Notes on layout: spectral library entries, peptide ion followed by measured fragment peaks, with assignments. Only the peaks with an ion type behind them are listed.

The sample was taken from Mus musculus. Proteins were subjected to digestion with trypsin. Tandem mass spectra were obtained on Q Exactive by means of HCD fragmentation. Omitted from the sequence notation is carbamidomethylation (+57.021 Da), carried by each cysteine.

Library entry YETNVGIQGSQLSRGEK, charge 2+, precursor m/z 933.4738
136.076|94 "Y immonium"
216.099|110 "int TN"
265.119|110 "a2"
293.114|175 "b2"
315.168|74 "y3-H2O"
394.162|103 "b3"
490.196|40 "b4-H2O"
508.205|117 "b4"
576.311|102 "y5"
579.278|155 "a5"
590.247|81 "b5-NH3"
607.274|181 "b5"
630.342|91 "y12++"
664.295|75 "b6"
679.878|115 "y13++"
689.397|41 "y6"
736.901|184 "y14++"
777.380|80 "b7"
778.903|93 "y15-NH3++"
787.420|554 "y15++"
851.939|97 "y16++"
860.420|68 "b16++"
904.482|92 "y8"
924.467|239 "prec-H2O++"
924.961|368 "prec-NH3++"
961.503|345 "y9"
1072.545|99 "y10-NH3"
1089.570|503 "y10"
1202.643|134 "y11"
1259.674|999 "y12"
1358.748|94 "y13"
1533.763|43 "b14"
Reliability: 0.99

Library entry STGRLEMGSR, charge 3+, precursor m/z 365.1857
84.045|49 "E-H2O immonium"
86.097|434 "L/I immonium"
104.054|77 "M immonium"
112.087|37 "R-NH3 immonium"
158.093|39 "y1-NH3"
161.092|169 "a2"
175.119|98 "y1"
189.087|71 "b2"
319.173|162 "y3"
444.231|54 "y8-H2O++"
450.214|142 "y4"
453.236|999 "y8++"
456.258|43 "int GRLE"
494.755|61 "y9-H2O++"
503.760|443 "y9++"
579.258|41 "y5"
644.333|42 "b6"
692.337|48 "y6"
Reliability: 0.99

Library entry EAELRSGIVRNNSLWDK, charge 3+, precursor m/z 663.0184
147.113|393 "y1"
159.092|231 "W immonium"
185.165|83 "int IV-CO"
201.088|31 "b2"
201.124|52 "int SL"
213.160|78 "int IV"
244.130|75 "y2-H2O"
262.140|334 "y2"
448.220|139 "y3"
553.311|151 "y14+++"
620.005|149 "y16+++"
651.350|82 "y11++"
657.015|578 "prec-H2O+++"
694.871|54 "y12++"
695.367|63 "y12++ isotope"
704.871|54 "b13-H2O++"
705.362|60 "b13-NH3++"
713.877|178 "b13++"
761.414|96 "b14-H2O++"
770.417|396 "b14++"
854.946|70 "b15-NH3++"
856.452|140 "b8"
863.456|535 "b15++"
885.474|74 "y15-NH3++"
911.967|95 "b16-H2O++"
912.456|123 "b16-NH3++"
920.971|999 "b16++"
Reliability: 0.99

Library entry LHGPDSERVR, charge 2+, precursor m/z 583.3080
86.097|231 "L/I immonium"
110.072|808 "H immonium"
175.120|225 "y1"
251.151|999 "b2"
308.171|199 "b3"
458.237|767 "y8++"
520.253|186 "b5"
526.767|172 "y9++"
574.798|225 "prec-NH3++"
646.363|254 "y5"
915.470|192 "y8"
Reliability: 0.99

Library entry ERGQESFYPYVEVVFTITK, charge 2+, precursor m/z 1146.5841
230.151|127 "y2-H2O"
248.161|616 "y2"
361.247|271 "y3"
462.294|472 "y4"
600.276|231 "b5"
609.363|436 "y5"
678.816|167 "b11++"
708.432|199 "y6"
743.337|972 "b12++"
792.871|721 "b13++"
834.378|179 "b7"
842.411|382 "b14++"
936.531|147 "y8"
957.460|243 "b16-H2O++"
966.469|199 "b16++"
979.424|125 "b8-H2O"
997.440|810 "b8"
1137.578|999 "prec-H2O++"
1257.559|157 "b10"
1295.733|342 "y11"
1356.633|283 "b11"
1485.674|414 "b12"
1584.756|363 "b13"
1683.811|483 "b14"
1830.862|292 "b15"
1931.942|177 "b16"
2045.018|217 "b17"
Reliability: 0.98